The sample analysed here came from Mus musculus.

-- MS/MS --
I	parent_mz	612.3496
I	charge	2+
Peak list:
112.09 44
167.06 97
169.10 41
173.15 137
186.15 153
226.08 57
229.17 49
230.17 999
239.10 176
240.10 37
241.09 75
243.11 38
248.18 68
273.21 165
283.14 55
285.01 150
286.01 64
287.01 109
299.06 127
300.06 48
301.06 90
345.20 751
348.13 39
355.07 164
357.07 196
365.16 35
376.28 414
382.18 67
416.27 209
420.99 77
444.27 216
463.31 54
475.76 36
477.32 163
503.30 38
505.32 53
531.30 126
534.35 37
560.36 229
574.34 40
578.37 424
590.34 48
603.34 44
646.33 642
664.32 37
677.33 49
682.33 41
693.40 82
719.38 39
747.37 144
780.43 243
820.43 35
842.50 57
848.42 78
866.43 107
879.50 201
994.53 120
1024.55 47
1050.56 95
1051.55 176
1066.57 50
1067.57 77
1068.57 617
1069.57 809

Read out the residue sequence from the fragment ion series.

Converting the precursor at m/z 612.3496 (2+) to neutral mass gives 1222.685 Da.

With water plus a proton (19.018) as the starting point, the y ladder from the C-terminus reads:
y1 376.28: +357.26 = K(+229.16)
y2 477.32: +101.04 = T
y3 578.37: +101.05 = T
y4 693.40: +115.03 = D
y5 780.43: +87.03 = S
y6 879.50: +99.07 = V
Last y ion to whole peptide (MH+): 344.19 = a mass that would fit D, after taking off the terminal +229.16

From the N-terminus, the b series, with one proton (1.007) as its origin:
b1 345.20: +344.19 = a mass that would fit D, after taking off the terminal +229.16
b2 444.27: +99.07 = V
b3 531.30: +87.03 = S
b4 646.33: +115.03 = D
b5 747.37: +101.04 = T
b6 848.42: +101.05 = T
Step from the final b ion to the whole peptide (MH+ - H2O): 357.26 = K(+229.16)

Result: {344.19}VSDTTK[TMT6plex], incomplete where a mass is shown.

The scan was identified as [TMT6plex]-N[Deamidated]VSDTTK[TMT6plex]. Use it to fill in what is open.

Gap 344.19 -> [TMT6plex]-N[Deamidated] (344.190)
Whole peptide: calculated 1222.681 Da, measured 1222.685.

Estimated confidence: high
Peak identities:
y1: 376.28
y2: 477.32
y3: 578.37
y4: 693.40
y5: 780.43
y6: 879.50
b1: 345.20
b2: 444.27
b3: 531.30
b4: 646.33
b5: 747.37
b6: 848.42
y3-H2O: 560.36
a2: 416.27
a3: 503.30
a5: 719.38
a6: 820.43
whole tag: 230.17